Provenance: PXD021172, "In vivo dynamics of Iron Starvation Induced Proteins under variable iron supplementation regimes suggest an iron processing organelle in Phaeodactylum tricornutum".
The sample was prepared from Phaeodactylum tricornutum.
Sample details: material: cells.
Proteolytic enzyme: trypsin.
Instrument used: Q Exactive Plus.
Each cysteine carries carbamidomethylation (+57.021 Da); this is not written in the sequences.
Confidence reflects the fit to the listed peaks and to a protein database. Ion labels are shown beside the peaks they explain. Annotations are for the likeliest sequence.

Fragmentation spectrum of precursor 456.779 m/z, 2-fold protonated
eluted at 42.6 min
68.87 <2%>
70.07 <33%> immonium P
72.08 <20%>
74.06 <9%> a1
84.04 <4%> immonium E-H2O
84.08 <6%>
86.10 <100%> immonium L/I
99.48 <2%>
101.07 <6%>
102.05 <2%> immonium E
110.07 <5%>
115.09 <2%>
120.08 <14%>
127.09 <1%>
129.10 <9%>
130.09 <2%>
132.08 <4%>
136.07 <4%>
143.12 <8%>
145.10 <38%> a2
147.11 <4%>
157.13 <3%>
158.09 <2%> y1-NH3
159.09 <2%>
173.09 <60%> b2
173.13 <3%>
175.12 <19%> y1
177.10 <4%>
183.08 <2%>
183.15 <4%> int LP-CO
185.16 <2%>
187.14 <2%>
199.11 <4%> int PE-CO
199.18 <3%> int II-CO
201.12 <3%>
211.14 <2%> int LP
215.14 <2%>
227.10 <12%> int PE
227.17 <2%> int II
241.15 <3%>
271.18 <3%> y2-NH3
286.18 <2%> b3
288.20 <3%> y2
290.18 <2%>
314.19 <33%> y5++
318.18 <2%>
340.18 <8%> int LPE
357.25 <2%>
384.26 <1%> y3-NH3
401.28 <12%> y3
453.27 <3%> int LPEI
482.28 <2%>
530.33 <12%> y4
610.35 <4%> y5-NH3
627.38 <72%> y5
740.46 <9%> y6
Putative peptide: TALPEIIR
Chance of being right: 99%
Could also be: none found
Mods: none
Chemical formula: C41H73N11O12
Backbone bonds with an ion: 6 of 7
From protein: Enoyl reductase (ER) domain-containing protein (PTTT1_LOCUS30140, A0A8J9X4U1)
Species: Phaeodactylum tricornutum